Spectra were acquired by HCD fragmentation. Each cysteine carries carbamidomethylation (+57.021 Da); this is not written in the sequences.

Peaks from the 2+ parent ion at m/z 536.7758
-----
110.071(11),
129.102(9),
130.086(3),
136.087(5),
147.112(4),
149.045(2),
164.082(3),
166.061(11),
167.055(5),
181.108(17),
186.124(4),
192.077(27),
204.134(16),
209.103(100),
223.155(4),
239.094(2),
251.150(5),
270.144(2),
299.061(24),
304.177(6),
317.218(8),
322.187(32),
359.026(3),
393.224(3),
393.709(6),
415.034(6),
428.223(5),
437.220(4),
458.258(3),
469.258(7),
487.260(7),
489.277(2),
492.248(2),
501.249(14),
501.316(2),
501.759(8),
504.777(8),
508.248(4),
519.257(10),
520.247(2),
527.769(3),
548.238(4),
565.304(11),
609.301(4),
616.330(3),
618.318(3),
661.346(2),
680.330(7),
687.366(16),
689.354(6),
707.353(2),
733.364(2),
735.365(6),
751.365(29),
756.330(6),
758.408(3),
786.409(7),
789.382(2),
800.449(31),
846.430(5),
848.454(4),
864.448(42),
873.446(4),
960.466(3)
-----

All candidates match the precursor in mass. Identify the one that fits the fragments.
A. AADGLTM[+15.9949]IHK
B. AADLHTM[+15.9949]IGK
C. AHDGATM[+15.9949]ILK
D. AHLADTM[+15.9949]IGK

Selected: D, AHLADTM[+15.9949]IGK. How many b and y ions match? 4 for A, 8 for B, 4 for C and 13 for D.

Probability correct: 0.99
Ion assignments: H immonium 110.071, y1-H2O 129.102, y1-NH3 130.086, y1 147.112, a2 181.108, y2-H2O 186.124, y2 204.134, b2 209.103, internal HL-CO 223.155, internal HL 251.150, b3-H2O 304.177, y3 317.218, b3 322.187, b4 393.224, y9-H2O 2+ 492.248, precursor-CH4SO 2+ 504.777, b5 508.248, precursor-H2O 2+ 527.769, y5 565.304, b6 609.301, y6-CH4SO 616.330, y6 680.330, y7-CH4SO 687.366, y7 751.365, b7 756.330, y8-CH4SO 800.449, y8 864.448